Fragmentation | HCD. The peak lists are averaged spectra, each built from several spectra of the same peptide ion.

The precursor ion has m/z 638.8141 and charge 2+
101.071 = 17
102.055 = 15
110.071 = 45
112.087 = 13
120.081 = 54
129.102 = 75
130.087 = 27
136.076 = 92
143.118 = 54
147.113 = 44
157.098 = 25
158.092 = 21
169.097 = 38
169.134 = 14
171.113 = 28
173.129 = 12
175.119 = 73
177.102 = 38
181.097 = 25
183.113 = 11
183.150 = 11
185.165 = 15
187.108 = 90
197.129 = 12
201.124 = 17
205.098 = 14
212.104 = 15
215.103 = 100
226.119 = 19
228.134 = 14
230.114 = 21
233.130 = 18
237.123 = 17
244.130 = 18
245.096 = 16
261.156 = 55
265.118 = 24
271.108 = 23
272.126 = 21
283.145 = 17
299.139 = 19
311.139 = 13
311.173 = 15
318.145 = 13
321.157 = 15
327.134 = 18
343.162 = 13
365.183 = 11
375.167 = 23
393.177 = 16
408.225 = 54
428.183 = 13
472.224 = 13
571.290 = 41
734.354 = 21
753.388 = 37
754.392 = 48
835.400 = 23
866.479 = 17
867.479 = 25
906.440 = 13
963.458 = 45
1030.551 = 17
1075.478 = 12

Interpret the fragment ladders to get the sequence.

The neutral mass is 1275.614 Da for the 2+ precursor at m/z 638.8141.

y-ion series, C-terminus onward, starting at 19.018 (water plus a proton):
y1 147.113: +128.095 = K
y2 261.156: +114.043 = N
y3 408.225: +147.069 = F
y4 571.290: +163.065 = Y
y5 734.354: +163.064 = Y
y6 835.400: +101.046 = T
y7 906.440: +71.040 = A
y8 963.458: +57.018 = G
Final y -> MH+: 313.16 = a stretch of undetermined residues

Combined: <313.16>GATYYFNK. These steps give only the mass of each gap.

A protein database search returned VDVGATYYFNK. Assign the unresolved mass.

313.16 = VDV (calculated 313.164)
Peptide mass: 1275.614 Da (calculated).

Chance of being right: 0.99
Peaks accounted for: 120.081 -> Imm-F; 129.102 -> y1-H2O; 130.087 -> y1-NH3; 136.076 -> Imm-Y; 147.113 -> y1; 187.108 -> a2; 212.104 -> int(GAT-H2O); 215.103 -> b2; 228.134 -> int(VGA); 230.114 -> int(GAT); 244.130 -> y2-NH3; 261.156 -> y2; 272.126 -> int(DVG); 343.162 -> int(DVGA); 393.177 -> int(GATY); 408.225 -> y3; 428.183 -> int(TYY); 571.290 -> y4; 734.354 -> y5; 835.400 -> y6; 906.440 -> y7; 963.458 -> y8